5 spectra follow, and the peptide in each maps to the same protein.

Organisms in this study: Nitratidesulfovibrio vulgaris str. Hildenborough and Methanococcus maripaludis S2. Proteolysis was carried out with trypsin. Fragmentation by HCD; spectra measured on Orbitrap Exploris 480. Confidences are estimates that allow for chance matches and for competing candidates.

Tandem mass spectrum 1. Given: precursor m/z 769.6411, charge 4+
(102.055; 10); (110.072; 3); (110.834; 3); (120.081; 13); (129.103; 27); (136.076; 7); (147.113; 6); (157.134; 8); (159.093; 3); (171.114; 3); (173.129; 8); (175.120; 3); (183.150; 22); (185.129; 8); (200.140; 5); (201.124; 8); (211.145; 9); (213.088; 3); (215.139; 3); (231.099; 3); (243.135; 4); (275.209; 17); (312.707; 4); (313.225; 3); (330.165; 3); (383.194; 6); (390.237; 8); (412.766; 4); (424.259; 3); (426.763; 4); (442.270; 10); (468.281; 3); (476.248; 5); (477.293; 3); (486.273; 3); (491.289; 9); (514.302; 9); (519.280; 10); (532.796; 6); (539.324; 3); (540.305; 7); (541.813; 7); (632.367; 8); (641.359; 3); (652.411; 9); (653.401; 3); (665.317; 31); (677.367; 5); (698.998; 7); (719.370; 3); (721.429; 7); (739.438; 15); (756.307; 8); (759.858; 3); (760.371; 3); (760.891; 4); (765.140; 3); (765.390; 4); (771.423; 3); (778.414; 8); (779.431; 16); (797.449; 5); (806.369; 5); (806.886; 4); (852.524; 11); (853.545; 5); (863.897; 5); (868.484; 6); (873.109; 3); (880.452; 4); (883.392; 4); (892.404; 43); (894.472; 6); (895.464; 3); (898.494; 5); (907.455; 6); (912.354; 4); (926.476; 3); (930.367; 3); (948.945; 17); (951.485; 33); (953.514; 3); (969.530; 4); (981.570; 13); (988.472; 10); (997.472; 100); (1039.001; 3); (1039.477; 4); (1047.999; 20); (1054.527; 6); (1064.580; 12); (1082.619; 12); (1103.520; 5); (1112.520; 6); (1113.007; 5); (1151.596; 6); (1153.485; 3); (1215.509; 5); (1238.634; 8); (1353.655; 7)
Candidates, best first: {"IAKEPISLETPIGDEEDSSLGDFIEDKK": 0.99}
What each peak is: 102.055 immonium E | 120.081 immonium F | 129.103 y1-H2O | 147.113 y1 | 157.134 a2 | 171.114 IG internal | 173.129 IS-CO internal | 183.150 PI-CO internal | 185.129 b2 | 200.140 AK internal | 201.124 IS internal | 211.145 PI internal | 213.088 ET-H2O internal | 215.139 LE-CO internal | 231.099 ET internal | 243.135 LE internal | 275.209 y2 | 313.225 b3 | 330.165 SLE internal | 383.194 PIGD internal | 390.237 y3 | 424.259 b4-H2O | 426.763 b8++ | 442.270 b4 | 476.248 y8++ | 491.289 b9++ | 519.280 y4 | 532.796 y9++ | 539.324 b5 | 540.305 PISLE internal | 541.813 b10++ | 632.367 y5 | 641.359 PISLET internal | 652.411 b6 | 665.317 y18+++ | 698.998 y19+++ | 721.429 b7-H2O | 739.438 b7 | 765.140 prec-H2O++++ | 765.390 prec-NH3++++ | 779.431 y6 | 806.369 y14++ | 852.524 b8 | 863.897 y15++ | 883.392 y16-H2O++ | 892.404 y16++ | 894.472 y7 | 948.945 y17++ | 951.485 y8 | 981.570 b9 | 988.472 y18-H2O++ | 997.472 y18++ | 1039.001 y19-H2O++ | 1039.477 y19-NH3++ | 1047.999 y19++ | 1054.527 b20-NH3++ | 1064.580 y9 | 1082.619 b10 | 1103.520 y20-H2O++ | 1112.520 y20++ | 1151.596 y10 | 1238.634 y11 | 1353.655 y12

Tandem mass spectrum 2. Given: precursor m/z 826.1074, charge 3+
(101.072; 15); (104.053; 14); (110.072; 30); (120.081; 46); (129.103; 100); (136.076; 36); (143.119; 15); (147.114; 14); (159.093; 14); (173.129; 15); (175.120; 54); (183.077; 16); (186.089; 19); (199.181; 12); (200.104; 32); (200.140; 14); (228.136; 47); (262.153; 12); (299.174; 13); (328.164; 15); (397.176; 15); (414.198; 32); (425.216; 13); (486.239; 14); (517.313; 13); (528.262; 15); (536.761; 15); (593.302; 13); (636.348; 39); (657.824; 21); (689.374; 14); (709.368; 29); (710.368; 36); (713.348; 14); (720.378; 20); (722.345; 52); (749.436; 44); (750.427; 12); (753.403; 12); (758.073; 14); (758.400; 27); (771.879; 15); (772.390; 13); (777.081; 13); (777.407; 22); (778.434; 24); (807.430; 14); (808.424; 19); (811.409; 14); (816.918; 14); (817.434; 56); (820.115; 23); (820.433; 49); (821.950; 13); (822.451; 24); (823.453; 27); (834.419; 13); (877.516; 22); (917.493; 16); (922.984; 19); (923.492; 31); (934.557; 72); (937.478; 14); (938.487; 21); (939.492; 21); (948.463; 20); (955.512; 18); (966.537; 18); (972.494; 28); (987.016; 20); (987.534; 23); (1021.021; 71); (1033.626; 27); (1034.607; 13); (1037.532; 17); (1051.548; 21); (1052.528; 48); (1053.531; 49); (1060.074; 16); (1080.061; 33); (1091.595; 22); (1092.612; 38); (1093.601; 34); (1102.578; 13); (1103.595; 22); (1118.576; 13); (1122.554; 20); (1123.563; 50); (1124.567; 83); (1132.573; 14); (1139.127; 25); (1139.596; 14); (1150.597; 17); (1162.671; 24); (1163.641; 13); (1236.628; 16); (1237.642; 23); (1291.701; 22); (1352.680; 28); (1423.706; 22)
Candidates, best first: {"FGIGEKSDHTLEEVGKLFNVTR": 0.99}
What each peak is: 110.072 immonium H | 120.081 immonium F | 175.120 y1 | 486.239 b9++ | 517.313 y9++ | 536.761 b10++ | 593.302 b11++ | 636.348 y5 | 657.824 b12++ | 713.348 b13-H2O++ | 720.378 y19+++ | 722.345 b13++ | 749.436 y6 | 758.073 y20+++ | 771.879 b14++ | 777.081 y21+++ | 820.115 prec-H2O+++ | 820.433 prec-NH3+++ | 821.950 y14++ | 834.419 b8 | 877.516 y7 | 922.984 y16++ | 923.492 y16++ iso1 | 934.557 y8 | 987.016 y17++ | 1033.626 y9 | 1051.548 b19++ | 1080.061 y19++ | 1162.671 y10 | 1291.701 y11
Likely interfering peptide: LNADLANDLGNLYSR, charge 2, m/z 824.92; its peaks: 228.136 b2 | 262.153 y2 | 299.174 b3 | 414.198 b4 | 425.216 y3 | 709.368 y6 | 822.451 y7 | 937.478 y8 | 1122.554 y10

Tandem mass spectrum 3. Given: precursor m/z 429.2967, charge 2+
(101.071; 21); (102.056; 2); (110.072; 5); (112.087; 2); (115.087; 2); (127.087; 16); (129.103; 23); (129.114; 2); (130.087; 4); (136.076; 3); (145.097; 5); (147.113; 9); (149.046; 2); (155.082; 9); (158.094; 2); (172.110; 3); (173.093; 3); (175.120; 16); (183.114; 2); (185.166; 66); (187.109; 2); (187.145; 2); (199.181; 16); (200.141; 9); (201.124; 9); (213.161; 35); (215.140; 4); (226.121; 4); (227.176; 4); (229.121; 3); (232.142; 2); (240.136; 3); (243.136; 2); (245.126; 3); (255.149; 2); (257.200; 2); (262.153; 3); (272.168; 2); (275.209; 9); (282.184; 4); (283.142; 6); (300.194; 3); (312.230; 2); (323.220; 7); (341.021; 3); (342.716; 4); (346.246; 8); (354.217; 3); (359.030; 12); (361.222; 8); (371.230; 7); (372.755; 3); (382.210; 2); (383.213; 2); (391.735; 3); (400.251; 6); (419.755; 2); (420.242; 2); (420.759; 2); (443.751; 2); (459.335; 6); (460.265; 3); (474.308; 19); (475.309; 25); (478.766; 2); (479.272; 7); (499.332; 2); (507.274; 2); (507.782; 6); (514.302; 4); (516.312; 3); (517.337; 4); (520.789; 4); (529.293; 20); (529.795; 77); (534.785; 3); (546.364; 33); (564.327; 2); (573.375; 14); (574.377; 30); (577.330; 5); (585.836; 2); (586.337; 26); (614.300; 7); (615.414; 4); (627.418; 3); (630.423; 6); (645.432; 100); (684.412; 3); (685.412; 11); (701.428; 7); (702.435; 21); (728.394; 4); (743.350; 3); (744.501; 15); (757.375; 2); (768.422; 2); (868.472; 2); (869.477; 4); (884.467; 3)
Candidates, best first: {"LVVSIAKK": 0.99}
What each peak is: 129.103 y1-H2O | 130.087 y1-NH3 | 147.113 y1 | 185.166 a2 | 213.161 b2 | 257.200 y2-H2O | 275.209 y2 | 282.184 VSI-H2O internal | 300.194 VSI internal | 312.230 b3 | 323.220 y6++ | 346.246 y3 | 371.230 VSIA internal | 372.755 y7++ | 459.335 y4 | 546.364 y5 | 627.418 y6-H2O | 645.432 y6 | 744.501 y7
Likely interfering peptide: GPQVIVSR, charge 2, m/z 428.26; its peaks: 155.082 b2 | 175.120 y1 | 262.153 y2 | 283.142 b3 | 361.222 y3 | 382.210 b4 | 474.308 y4 | 573.375 y5

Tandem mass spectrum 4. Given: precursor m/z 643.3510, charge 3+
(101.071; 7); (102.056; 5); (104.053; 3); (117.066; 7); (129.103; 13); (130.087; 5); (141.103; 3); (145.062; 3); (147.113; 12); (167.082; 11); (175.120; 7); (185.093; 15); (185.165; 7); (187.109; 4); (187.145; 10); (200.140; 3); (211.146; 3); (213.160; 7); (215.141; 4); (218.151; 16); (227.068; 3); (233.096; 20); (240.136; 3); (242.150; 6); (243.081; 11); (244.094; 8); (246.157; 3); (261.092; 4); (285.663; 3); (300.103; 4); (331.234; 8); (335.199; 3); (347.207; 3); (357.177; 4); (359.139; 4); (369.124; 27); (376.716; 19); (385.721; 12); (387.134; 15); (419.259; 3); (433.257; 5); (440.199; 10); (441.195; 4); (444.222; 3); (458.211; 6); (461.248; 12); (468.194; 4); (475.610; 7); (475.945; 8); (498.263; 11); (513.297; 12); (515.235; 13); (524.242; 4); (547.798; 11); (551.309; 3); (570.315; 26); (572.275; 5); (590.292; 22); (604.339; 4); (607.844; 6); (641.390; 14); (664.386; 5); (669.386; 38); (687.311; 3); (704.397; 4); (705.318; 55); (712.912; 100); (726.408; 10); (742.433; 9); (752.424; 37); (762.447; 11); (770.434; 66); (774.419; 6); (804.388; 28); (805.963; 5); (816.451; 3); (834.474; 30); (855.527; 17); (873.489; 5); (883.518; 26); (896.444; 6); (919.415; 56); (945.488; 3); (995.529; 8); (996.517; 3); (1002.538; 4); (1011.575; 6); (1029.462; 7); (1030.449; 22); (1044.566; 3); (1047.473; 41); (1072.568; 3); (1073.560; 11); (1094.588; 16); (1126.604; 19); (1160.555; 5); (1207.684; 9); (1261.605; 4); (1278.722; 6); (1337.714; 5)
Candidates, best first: {"EMGSVPLLDRDGEVVIAK": 0.99}
What each peak is: 102.056 a1 | 104.053 immonium M | 129.103 y1-H2O | 130.087 y1-NH3 | 147.113 y1 | 200.140 y2-H2O | 218.151 y2 | 233.096 a2 | 243.081 b2-H2O | 261.092 b2 | 300.103 b3-H2O | 331.234 y3 | 387.134 b4-H2O | 607.844 y11++ | 641.390 y6-NH3 | 664.386 y12++ | 704.397 y13-NH3++ | 712.912 y13++ | 762.447 y14++ | 805.963 y15++ | 834.474 y16++

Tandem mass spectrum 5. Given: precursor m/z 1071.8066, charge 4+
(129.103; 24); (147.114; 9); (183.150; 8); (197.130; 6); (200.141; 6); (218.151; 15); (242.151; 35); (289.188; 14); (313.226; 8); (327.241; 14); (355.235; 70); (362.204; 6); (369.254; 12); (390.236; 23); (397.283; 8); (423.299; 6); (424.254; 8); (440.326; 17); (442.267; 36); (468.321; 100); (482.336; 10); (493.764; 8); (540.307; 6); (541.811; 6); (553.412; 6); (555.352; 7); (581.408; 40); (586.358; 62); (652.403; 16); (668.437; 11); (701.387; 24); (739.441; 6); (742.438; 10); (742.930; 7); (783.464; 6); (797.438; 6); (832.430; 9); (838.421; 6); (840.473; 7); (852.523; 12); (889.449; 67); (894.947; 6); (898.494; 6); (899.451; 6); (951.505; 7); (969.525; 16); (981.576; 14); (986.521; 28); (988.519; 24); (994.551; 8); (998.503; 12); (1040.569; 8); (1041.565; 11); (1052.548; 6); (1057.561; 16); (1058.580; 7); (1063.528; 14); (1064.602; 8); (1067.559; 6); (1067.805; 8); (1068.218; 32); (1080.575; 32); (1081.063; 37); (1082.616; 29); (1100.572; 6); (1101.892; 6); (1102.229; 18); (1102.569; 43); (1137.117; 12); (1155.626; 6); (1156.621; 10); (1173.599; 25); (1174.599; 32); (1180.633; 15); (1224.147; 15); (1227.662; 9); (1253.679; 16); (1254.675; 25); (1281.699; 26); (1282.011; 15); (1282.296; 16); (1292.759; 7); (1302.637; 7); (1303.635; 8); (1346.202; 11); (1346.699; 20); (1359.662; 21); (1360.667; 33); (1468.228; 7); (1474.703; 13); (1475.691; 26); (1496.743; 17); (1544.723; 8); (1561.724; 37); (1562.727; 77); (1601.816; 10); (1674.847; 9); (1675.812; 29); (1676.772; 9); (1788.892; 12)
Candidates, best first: {"IAKEPISLETPIGDEEDSSLGDFIEDKKAVAPAEEVVNTK": 0.99}
What each peak is: 129.103 y1-H2O | 147.114 y1 | 313.226 b3 | 362.204 y3 | 424.254 b4-H2O | 442.267 b4 | 493.764 y9++ | 540.307 PISLE internal | 541.811 b10++ | 652.403 b6 | 739.441 b7 | 742.438 y14++ | 797.438 b15++ | 852.523 b8 | 889.449 y8 | 981.576 b9 | 986.521 y9 | 994.551 y18++ | 1057.561 y10 | 1064.602 b10-H2O | 1067.559 prec-NH3++++ | 1067.805 prec-NH3++++ iso1 | 1068.218 y30+++ | 1080.575 y20++ | 1082.616 b10 | 1101.892 y31+++ | 1102.229 y31+++ iso1 | 1137.117 y21++ | 1156.621 y11 | 1180.633 y22++ | 1224.147 y23++ | 1227.662 y12 | 1292.759 b12 | 1346.202 y25++ | 1346.699 y25++ iso1 | 1468.228 y27++ | 1496.743 y28++ | 1544.723 y29-NH3++ | 1601.816 y30++
Likely interfering peptide: AAVILISDGEANVGMDPVTAAK, charge 2, m/z 1071.57; its peaks: 218.151 y2 | 242.151 b3 | 289.188 y3 | 355.235 b4 | 390.236 y4 | 468.321 b5 | 581.408 b6 | 586.358 y6 | 668.437 b7 | 701.387 y7 | 783.464 b8 | 832.430 y8 | 988.519 y10 | 1040.569 b11 | 1102.569 y11 | 1173.599 y12 | 1253.679 b13 | 1359.662 y14 | 1474.703 y15 | 1561.724 y16

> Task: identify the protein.
RNA polymerase sigma factor SigA (rpoD, Q72B50, Nitratidesulfovibrio vulgaris).

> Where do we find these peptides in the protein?
EMGSVPLLDRDGEVVIAK (108-125), LVVSIAKK (363-370), IAKEPISLETPIGDEEDSSLGDFIEDKK (477-504), IAKEPISLETPIGDEEDSSLGDFIEDKKAVAPAEEVVNTK (477-516), FGIGEKSDHTLEEVGKLFNVTR (540-561).

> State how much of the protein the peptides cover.
Coverage: 88 of 590 residues, 15%.